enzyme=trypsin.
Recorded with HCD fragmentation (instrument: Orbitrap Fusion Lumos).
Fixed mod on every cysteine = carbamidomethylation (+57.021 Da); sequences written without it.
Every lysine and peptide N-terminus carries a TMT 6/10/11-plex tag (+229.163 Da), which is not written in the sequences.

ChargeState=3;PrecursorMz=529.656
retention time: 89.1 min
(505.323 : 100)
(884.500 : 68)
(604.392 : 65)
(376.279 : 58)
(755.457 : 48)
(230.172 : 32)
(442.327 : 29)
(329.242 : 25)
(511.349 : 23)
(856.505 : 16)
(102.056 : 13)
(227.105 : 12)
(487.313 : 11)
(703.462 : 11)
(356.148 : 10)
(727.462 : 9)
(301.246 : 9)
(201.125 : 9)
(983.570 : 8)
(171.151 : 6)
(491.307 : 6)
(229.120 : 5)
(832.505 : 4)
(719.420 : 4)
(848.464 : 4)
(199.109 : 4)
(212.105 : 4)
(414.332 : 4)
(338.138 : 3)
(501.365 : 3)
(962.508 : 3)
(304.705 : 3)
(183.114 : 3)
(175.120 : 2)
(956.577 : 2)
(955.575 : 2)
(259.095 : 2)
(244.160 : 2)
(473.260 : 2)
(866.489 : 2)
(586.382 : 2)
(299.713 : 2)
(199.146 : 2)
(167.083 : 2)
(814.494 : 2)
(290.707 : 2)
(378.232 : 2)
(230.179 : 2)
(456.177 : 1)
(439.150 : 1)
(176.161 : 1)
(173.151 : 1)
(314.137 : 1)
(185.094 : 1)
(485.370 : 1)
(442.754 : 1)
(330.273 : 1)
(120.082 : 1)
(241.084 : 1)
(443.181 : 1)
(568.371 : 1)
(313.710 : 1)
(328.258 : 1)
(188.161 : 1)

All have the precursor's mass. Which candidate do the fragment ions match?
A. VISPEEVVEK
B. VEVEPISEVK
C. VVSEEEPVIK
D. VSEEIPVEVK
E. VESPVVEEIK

Result: A, VISPEEVVEK.

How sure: 99%
Assignments: 102.056 = imm. E, 167.083 = int(SP-H2O), 171.151 = int(VV-CO), 183.114 = int(IS-H2O), 185.094 = int(SP), 199.109 = int(PE-CO), 199.146 = int(VV), 201.125 = int(IS), 227.105 = int(PE), 229.120 = int(EV), 230.172 = cleaved tag, 241.084 = int(EE-H2O), 244.160 = y2-H2O++, 259.095 = int(EE), 301.246 = a1, 314.137 = int(SPE), 329.242 = b1, 338.138 = int(PEE-H2O), 356.148 = int(PEE), 376.279 = y1, 414.332 = a2, 442.327 = b2, 443.181 = int(SPEE), 487.313 = y2-H2O, 501.365 = a3, 505.323 = y2, 511.349 = b3-H2O, 586.382 = y3-H2O, 604.392 = y3, 703.462 = y4, 727.462 = a5, 755.457 = b5, 814.494 = y5-H2O, 832.505 = y5, 856.505 = a6, 866.489 = b6-H2O, 884.500 = b6, 955.575 = a7, 956.577 = a7 isotope, 983.570 = b7